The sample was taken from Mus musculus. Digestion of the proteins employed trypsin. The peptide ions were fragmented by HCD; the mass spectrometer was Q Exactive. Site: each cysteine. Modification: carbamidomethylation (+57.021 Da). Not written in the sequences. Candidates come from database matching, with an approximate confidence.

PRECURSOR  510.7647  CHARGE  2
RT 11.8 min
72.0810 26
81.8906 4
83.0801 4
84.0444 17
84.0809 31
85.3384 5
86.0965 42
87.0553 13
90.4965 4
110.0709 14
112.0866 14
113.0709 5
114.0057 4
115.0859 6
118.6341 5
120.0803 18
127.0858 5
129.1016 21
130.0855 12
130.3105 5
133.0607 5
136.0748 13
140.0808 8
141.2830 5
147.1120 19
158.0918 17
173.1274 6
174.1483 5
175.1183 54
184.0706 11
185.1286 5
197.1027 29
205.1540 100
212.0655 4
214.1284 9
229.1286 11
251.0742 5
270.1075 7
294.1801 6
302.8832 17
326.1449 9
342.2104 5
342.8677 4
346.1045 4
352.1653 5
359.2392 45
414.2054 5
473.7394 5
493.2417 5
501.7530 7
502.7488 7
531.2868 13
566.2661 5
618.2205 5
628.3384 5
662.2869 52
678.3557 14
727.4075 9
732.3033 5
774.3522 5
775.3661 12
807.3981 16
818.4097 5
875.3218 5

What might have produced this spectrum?
GREFGN[Deamidated]LAR (near certain)

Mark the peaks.
imm. E-H2O = 84.0444, imm. L/I = 86.0965, imm. R-NH3 = 112.0866, imm. F = 120.0803, y1-NH3 = 158.0918, y1 = 175.1183, internal LA = 185.1286, b2-NH3 = 197.1027, b2 = 214.1284, y2-NH3 = 229.1286, b3-NH3 = 326.1449, y3-NH3 = 342.2104, y3 = 359.2392, y8-NH3++ = 473.7394, precursor-H2O++ = 501.7530, y5 = 531.2868, b6 = 662.2869, y6 = 678.3557, b7 = 775.3661, y7 = 807.3981

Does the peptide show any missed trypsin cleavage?
Missed sites: 1, after R2.

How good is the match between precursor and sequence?
Taking 510.7647 as the calculated m/z, the error equals 0.0 ppm.

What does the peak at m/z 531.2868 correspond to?
Ion: y5. m/z: 531.2868. Corresponds to the last 5 residues (GNLAR), charge 1+.